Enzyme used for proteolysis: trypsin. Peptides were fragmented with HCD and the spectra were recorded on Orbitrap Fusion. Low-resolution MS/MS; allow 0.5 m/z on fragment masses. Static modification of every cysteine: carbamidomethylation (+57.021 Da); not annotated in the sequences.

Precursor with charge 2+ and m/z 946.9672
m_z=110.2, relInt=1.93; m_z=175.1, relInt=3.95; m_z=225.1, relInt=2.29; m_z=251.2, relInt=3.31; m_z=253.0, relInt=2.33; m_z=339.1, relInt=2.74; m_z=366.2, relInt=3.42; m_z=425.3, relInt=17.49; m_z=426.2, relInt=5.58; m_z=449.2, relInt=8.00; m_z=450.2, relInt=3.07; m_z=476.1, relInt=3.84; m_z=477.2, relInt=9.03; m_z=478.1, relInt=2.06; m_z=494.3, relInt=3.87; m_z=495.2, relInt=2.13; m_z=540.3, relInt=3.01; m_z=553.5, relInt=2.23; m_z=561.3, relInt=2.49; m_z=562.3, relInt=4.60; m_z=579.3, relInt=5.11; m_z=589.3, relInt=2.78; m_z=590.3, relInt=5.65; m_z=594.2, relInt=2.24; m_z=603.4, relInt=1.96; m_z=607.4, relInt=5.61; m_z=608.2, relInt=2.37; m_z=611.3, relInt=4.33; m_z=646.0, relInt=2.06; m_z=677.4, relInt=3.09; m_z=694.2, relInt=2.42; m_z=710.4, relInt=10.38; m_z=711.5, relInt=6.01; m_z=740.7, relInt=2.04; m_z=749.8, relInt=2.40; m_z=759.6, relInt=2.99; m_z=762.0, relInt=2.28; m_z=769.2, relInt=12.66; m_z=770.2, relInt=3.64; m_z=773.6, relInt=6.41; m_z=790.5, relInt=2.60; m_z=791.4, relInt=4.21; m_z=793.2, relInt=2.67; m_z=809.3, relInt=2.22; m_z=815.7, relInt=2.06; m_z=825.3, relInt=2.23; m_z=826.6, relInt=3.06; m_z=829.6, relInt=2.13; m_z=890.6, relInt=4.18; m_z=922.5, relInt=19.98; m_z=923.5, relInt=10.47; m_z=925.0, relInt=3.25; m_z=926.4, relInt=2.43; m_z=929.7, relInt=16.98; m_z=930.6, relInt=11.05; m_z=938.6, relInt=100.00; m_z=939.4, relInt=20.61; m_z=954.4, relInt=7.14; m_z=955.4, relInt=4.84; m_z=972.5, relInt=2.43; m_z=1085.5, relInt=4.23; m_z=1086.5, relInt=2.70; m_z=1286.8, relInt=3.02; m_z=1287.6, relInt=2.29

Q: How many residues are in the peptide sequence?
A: Residue count: 16.

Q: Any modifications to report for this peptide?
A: No, none to report.

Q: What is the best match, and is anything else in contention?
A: QLDHLSNYPDVADHLR
Confidence: confident, 99%

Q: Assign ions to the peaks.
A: 175.1 (y1), 425.3 (y3), 540.3 (y4), 611.3 (y5), 710.4 (y6), 825.3 (y7), 922.5 (y8), 1085.5 (y9), 769.2 (y13²⁺), 494.3 (b4), 607.4 (b5), 694.2 (b6), 225.1 (b2-NH3), 339.1 (b3-H2O), 476.1 (b4-H2O), 477.2 (b4-NH3), 589.3 (b5-H2O), 590.3 (b5-NH3), 791.4 (b7-NH3), 954.4 (b8-NH3), 579.3 (a5), 110.2 (Imm-H), 426.2 (y3 iso1), 478.1 (b4-NH3 iso1), 608.2 (b5 iso1), 711.5 (y6 iso1), 923.5 (y8 iso1), 955.4 (b8-NH3 iso1), 1086.5 (y9 iso1)